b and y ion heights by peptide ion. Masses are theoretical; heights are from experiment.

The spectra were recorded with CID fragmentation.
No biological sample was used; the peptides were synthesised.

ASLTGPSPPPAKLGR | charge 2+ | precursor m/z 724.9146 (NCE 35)
232.140	3	y2
272.160	1	b3
345.224	7	y3
369.735	7	y7²⁺
373.208	4	b4
418.261	36	y8²⁺
430.230	5	b5
461.777	5	y9²⁺
473.319	5	y4
510.303	20	y10²⁺
538.814	41	y11²⁺
544.357	2	y5
552.806	2	b12²⁺
589.338	45	y12²⁺
609.348	2	b13²⁺
614.314	6	b7
641.409	13	y6
645.880	18	y13²⁺
689.396	3	y14²⁺
738.462	19	y7
808.420	1	b9
835.515	100	y8
905.473	1	b10
922.547	9	y9
976.510	2	b11
1019.600	49	y10
1076.621	28	y11
1104.605	3	b12
1177.669	5	y12
1217.689	5	b13
1274.710	4	b14

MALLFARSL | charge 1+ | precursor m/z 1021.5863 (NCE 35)
316.169	11	b3
375.235	5	y3
429.253	10	b4
446.272	4	y4
576.321	16	b5
593.341	7	y5
647.359	12	b6
706.425	9	y6
803.460	100	b7
819.509	6	y7
890.492	39	b8

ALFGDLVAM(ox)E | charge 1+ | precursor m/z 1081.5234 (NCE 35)
366.133	4	y3
465.201	7	y4
504.245	9	b5
578.285	7	y5
617.329	24	b6
693.312	4	y6
716.398	100	b7
750.334	18	y7
787.435	61	b8
897.402	40	y8
934.470	77	b9
1010.486	1	y9

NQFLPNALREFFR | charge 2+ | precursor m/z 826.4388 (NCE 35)
243.109	18	b2
322.187	8	y2
390.177	100	b3
434.245	2	y6²⁺
469.256	50	y3
503.261	10	b4
575.312	38	y9²⁺
598.298	25	y4
631.854	25	y10²⁺
665.849	2	b11²⁺
705.388	25	y11²⁺
714.357	2	b6
739.383	5	b12²⁺
754.399	5	y5
769.417	22	y12²⁺
785.394	8	b7
867.484	2	y6
938.521	5	y7
1052.564	5	y8
1054.579	18	b9
1149.616	43	y9
1183.622	55	b10
1262.700	5	y10
1330.690	12	b11
1409.769	5	y11
1477.759	35	b12

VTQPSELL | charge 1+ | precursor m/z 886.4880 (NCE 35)
513.267	2	b5
558.313	100	y5
642.309	26	b6
686.372	17	y6
755.393	73	b7
787.420	1	y7

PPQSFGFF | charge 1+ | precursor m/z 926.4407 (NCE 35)
313.155	7	y2
323.171	33	b3
370.176	2	y3
410.203	16	b4
517.245	4	y4
557.272	22	b5
604.277	4	y5
614.293	17	b6
732.335	7	y6
761.362	100	b7
829.388	56	y7

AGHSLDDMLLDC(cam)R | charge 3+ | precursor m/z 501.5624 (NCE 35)
175.119	1	y1
282.134	22	y4²⁺
335.150	12	y2
338.676	14	y5²⁺
348.651	1	b7²⁺
404.196	3	y6²⁺
414.171	15	b8²⁺
450.177	71	y3
461.710	21	y7²⁺
470.713	77	b9²⁺
527.255	57	b10²⁺
563.261	100	y4
581.268	3	b6
584.769	10	b11²⁺
664.784	2	b12²⁺
676.345	19	y5
696.295	4	b7
827.335	29	b8
922.412	2	y7
940.419	21	b9

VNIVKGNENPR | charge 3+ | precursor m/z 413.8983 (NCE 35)
214.119	19	b2
272.172	5	y2
327.203	5	b3
386.215	3	y3
407.712	4	y7²⁺
457.246	49	y8²⁺
513.788	100	y9²⁺
554.366	2	b5
570.810	23	y10²⁺
686.322	2	y6

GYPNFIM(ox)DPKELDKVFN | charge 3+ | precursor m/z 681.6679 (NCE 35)
545.301	27	y9²⁺
602.814	20	y10²⁺
732.874	13	y12²⁺
806.408	13	y13²⁺
863.429	13	y14²⁺
911.956	100	y15²⁺

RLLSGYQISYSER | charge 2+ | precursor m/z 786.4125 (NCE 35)
270.192	6	b2
383.277	12	b3
391.194	6	y3
470.309	18	b4
527.330	18	b5
554.257	18	y4
595.278	6	y10²⁺
641.289	41	y5
690.393	29	b6
699.357	12	b12²⁺
708.362	12	y12²⁺
754.373	100	y6
818.452	59	b7
882.432	18	y7
931.536	71	b8
1018.568	47	b9
1045.495	12	y8
1102.516	24	y9
1181.631	41	b10
1189.548	41	y10
1268.663	24	b11
1302.632	41	y11
1397.706	100	b12
1415.717	59	y12

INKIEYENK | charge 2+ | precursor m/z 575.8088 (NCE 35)
228.134	13	b2
261.156	23	y2
356.229	16	b3
390.198	5	y3
462.245	51	y7²⁺
469.313	30	b4
502.756	4	b8²⁺
519.267	60	y8²⁺
553.262	37	y4
598.356	18	b5
682.304	69	y5
761.419	7	b6
795.388	100	y6
890.462	27	b7
923.483	50	y7
1004.505	7	b8
1037.526	4	y8

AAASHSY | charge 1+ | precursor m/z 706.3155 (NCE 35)
269.113	2	y2
406.172	25	y3
438.210	53	b5
493.204	16	y4
525.242	100	b6
564.241	20	y5
635.278	3	y6

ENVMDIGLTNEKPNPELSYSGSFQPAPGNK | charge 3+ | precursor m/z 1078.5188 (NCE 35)
343.161	3	b3
415.230	44	y4
429.727	2	y8²⁺
474.202	2	b4
486.267	2	y5
501.754	2	y10²⁺
545.270	2	y11²⁺
583.320	46	y6
589.229	7	b5
626.801	3	y12²⁺
670.318	7	y13²⁺
672.827	2	b12²⁺
702.313	14	b6
711.378	7	y7
721.353	2	b13²⁺
726.859	3	y14²⁺
759.334	6	b7
778.375	3	b14²⁺
791.381	2	y15²⁺
839.907	10	y16²⁺
858.447	11	y8
872.418	14	b8
891.422	6	b16²⁺
945.479	34	y9
947.964	11	b17²⁺
973.466	17	b9
991.480	15	b18²⁺
1002.500	41	y10
1009.503	19	y19²⁺
1087.509	4	b10
1089.532	25	y11
1116.528	9	b20²⁺
1131.045	25	y21²⁺
1145.039	4	b21²⁺
1181.569	46	y22²⁺
1188.555	3	b22²⁺
1216.551	9	b11
1238.111	10	y23²⁺
1252.596	19	y12
1262.089	6	b23²⁺
1266.622	100	y24²⁺
1323.164	13	y25²⁺
1326.118	55	b24²⁺
1339.628	25	y13
1344.646	10	b12
1374.645	2	b25²⁺
1380.677	24	y26²⁺
1410.163	11	b26²⁺
1441.699	3	b13
1446.198	21	y27²⁺
1452.712	8	y14
1458.690	3	b27²⁺
1495.732	8	y28²⁺
1544.222	3	b29²⁺
1555.742	8	b14
1581.754	1	y15
1652.795	1	b15
1678.807	2	y16
1781.837	3	b16
1894.922	2	b17

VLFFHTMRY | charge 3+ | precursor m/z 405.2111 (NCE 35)
213.160	40	b2
354.168	15	y5²⁺
360.228	2	b3
427.703	11	y6²⁺
469.223	1	y3
501.237	99	y7²⁺
557.779	100	y8²⁺
570.270	4	y4
707.329	2	y5